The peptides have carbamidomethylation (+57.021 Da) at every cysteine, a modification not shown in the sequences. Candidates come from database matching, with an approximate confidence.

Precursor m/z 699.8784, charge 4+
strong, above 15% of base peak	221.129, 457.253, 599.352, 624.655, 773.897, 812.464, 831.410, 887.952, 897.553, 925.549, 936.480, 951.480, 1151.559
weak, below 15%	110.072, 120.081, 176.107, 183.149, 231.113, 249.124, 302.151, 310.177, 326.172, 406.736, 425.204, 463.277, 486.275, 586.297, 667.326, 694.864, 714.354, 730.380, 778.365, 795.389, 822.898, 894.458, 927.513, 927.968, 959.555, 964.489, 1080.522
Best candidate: TRVELVNLPIDSAGRPNIHQEPQGR (99%)
Modified residues: none | Molecular formula: C119H198N40O38 | Calculated mass: 2795.4791 Da | Precursor mass error: +1.9 ppm | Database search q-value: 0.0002 | From protein: Outer membrane lipoprotein Slp, putative (VC_1987, Q9KQL1)
Explained peaks:
- 457.253: y4
- 586.297: y5
- 714.354: y6
- 964.489: y8
- 694.864: y12²⁺
- 730.380: y13²⁺
- 773.897: y14²⁺
- 831.410: y15²⁺
- 887.952: y16²⁺
- 936.480: y17²⁺
- 624.655: y17³⁺
- 599.352: b5
- 812.464: b7
- 406.736: b7²⁺
- 925.549: b8
- 463.277: b8²⁺
- 822.898: y15-NH3²⁺
- 927.968: y17-NH3²⁺
- 897.553: a8
- 326.172: internal-PID
- 110.072: imm. H
Probable co-eluting peptide: FTAEGVQEIDYK, 2+, precursor 700.34. Ions: b2 249.124, y2 310.177, y3 425.204, y6 795.389, y7 894.458, y8 951.480, y9 1080.522, y10 1151.559

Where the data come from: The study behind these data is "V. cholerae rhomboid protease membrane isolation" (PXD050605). The sample was obtained from Vibrio cholerae O1 biovar El Tor str. N16961. Experimental condition: strain: N16961; material: membrane fraction; fraction: gel band 10. Protease used: trypsin. MS/MS acquired on Orbitrap Fusion Lumos.